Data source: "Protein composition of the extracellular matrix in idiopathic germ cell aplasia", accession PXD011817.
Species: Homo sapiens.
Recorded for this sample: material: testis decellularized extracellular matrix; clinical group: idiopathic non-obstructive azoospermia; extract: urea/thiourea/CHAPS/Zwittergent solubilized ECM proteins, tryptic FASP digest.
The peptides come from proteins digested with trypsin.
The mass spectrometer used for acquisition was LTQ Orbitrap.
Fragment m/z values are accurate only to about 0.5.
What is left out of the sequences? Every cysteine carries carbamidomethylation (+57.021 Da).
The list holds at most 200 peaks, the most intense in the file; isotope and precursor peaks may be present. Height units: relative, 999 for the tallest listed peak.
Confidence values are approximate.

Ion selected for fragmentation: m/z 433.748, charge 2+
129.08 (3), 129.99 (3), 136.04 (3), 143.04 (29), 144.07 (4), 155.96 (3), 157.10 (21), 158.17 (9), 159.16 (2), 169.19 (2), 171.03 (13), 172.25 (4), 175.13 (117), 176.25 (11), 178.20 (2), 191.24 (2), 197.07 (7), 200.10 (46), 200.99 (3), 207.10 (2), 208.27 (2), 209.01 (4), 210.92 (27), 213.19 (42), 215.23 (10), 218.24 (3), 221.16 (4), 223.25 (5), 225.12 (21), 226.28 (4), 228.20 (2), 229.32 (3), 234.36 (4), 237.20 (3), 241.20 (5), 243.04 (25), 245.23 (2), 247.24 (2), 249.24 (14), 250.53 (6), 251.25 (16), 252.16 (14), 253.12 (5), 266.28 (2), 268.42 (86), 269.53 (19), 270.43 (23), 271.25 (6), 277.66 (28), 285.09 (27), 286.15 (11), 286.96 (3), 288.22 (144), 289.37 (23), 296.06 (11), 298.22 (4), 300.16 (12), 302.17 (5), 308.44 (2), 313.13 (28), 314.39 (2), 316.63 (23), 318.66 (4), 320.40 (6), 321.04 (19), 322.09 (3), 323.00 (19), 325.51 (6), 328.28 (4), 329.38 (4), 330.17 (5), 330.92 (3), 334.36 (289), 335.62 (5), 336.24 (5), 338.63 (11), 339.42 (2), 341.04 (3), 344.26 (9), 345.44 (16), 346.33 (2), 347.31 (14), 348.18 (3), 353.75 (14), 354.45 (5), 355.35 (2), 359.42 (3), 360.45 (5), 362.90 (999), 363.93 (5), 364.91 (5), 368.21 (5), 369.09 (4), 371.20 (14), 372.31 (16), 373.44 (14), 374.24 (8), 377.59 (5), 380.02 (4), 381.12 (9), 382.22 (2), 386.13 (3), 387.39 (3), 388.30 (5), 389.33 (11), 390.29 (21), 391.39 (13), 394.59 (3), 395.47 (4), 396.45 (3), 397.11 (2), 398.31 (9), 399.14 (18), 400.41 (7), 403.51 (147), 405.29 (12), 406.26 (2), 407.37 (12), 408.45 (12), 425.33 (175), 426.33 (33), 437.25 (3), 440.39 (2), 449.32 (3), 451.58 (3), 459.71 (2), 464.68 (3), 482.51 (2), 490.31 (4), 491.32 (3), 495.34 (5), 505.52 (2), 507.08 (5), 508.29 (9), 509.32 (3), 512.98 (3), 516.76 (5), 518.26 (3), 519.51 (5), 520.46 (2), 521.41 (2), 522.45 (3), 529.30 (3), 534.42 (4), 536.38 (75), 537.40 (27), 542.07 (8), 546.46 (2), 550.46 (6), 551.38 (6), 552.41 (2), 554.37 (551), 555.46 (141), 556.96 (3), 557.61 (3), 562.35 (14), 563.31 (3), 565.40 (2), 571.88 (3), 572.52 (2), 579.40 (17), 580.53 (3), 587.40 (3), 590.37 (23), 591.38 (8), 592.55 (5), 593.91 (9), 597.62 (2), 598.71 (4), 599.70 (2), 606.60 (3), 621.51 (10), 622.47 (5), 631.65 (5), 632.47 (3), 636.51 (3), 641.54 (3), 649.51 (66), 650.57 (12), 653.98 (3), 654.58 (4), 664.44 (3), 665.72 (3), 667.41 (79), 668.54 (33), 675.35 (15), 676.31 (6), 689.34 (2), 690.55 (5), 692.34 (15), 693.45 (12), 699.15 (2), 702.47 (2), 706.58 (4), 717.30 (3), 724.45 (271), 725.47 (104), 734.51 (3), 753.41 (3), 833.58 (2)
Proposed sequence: [+43.0058]-VGLEHLR
Match probability: 0.90
Competing matches: none close
Modifications: carbamylation on the N-terminus
Calculated monoisotopic mass: 865.4770 Da
Bonds covered: 5 of 6
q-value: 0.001
Organism: Homo sapiens
Neutral mass: 865.481 Da
Residues the ladder does not order: E4-H5
Assignments: 143.04 b1; 157.10 y1-H2O; 175.13 y1; 200.10 b2; 277.66 y4++; 285.09 a3; 288.22 y2; 313.13 b3; 334.36 y5++; 362.90 y6++; 536.38 y4-H2O; 537.40 y4-H2O isotope; 554.37 y4; 555.46 y4 isotope; 649.51 y5-H2O; 650.57 y5-H2O isotope; 667.41 y5; 668.54 y5 isotope; 724.45 y6; 725.47 y6 isotope